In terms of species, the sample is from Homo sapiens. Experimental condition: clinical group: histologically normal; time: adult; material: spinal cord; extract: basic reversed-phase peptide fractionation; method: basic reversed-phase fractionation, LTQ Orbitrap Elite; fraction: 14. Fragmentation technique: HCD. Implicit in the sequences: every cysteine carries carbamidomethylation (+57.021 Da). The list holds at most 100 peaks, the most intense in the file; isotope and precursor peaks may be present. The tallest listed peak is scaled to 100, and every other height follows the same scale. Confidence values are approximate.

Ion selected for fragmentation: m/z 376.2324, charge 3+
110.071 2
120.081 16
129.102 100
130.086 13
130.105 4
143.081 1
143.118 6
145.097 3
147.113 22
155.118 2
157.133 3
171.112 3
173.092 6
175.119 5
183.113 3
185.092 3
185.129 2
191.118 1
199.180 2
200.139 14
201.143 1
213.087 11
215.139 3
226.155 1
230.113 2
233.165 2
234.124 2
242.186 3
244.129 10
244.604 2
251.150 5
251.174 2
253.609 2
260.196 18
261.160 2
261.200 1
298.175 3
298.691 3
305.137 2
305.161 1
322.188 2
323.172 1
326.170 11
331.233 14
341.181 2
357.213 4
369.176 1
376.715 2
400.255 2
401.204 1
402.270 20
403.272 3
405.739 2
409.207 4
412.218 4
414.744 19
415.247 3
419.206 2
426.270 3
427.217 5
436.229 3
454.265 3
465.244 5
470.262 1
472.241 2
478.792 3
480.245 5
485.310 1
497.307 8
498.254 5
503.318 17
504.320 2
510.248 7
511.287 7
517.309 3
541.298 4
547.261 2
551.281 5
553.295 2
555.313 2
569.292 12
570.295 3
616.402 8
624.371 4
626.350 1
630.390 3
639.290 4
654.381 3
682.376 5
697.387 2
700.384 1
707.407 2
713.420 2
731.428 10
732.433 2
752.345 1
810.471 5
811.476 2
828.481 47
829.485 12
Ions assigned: 129.102 y1-H2O, 130.086 y1-NH3, 130.105 y1-H2O 13C, 143.118 a2, 147.113 y1, 171.112 b2, 242.186 y2-H2O, 244.129 internal TAA, 260.196 y2, 261.200 y2 13C, 326.170 internal PDL, 331.233 y3, 341.181 internal KPD, 357.213 y7-H2O 2+, 401.204 internal DLTA, 402.270 y4, 403.272 y4 13C, 405.739 y8-H2O 2+, 412.218 internal AKPD, 414.744 y8 2+, 415.247 y8 2+ 13C, 427.217 internal PDLT, 454.265 internal KPDL, 478.792 y9 2+, 485.310 y5-H2O, 498.254 internal PDLTA, 503.318 y5, 504.320 y5 13C, 511.287 b5, 569.292 internal PDLTAA, 570.295 internal PDLTAA 13C, 616.402 y6, 624.371 b6, 707.407 b7-H2O, 713.420 y7-H2O, 731.428 y7, 732.433 y7 13C, 810.471 y8-H2O, 811.476 y8-H2O 13C, 828.481 y8, 829.485 y8 13C
Rank 1: VAKPDLTAALK, 0.99
Modifications: none
Molecular formula: C51H91N13O15
Mass error: -0.3 ppm
Bond coverage: 9 of 10
Protein: Glial fibrillary acidic protein (GFAP, P14136)
Location: 226-236
Taxon: Homo sapiens
Measured neutral mass: 1125.675 Da